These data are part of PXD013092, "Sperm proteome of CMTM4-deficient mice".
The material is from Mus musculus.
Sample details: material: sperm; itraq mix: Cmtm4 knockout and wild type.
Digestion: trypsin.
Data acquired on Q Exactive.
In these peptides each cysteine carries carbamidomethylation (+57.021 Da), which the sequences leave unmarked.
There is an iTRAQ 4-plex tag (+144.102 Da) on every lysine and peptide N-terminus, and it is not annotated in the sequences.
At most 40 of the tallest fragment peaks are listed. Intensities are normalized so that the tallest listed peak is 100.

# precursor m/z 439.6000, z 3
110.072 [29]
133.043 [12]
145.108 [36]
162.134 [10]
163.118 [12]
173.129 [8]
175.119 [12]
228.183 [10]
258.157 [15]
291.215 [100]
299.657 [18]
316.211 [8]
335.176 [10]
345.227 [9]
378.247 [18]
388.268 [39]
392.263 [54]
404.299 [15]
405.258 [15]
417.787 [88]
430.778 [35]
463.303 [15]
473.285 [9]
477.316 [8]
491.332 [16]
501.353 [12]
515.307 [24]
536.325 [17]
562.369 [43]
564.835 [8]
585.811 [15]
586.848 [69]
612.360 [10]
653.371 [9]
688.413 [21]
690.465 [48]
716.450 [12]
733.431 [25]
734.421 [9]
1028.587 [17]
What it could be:
#1 TVQRPQATK | firm, 99%
Chemical formula: C51[13C]6H101N17[15N]2O16
Calculated mass: 1315.7816 Da
Intensity explained: 29%
Cleavages seen: 7 of 8
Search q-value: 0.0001
Neutral mass: 1315.778 Da
Order not fixed by the main ion series: P5-Q6
Explained peaks: 291.215 [y1]; 392.263 [y2]; 463.303 [y3]; 688.413 [y5]; 536.325 [y8 2+]; 345.227 [b2]; 473.285 [b3]; 612.360 [b4-NH3]; 145.108 [tag ion]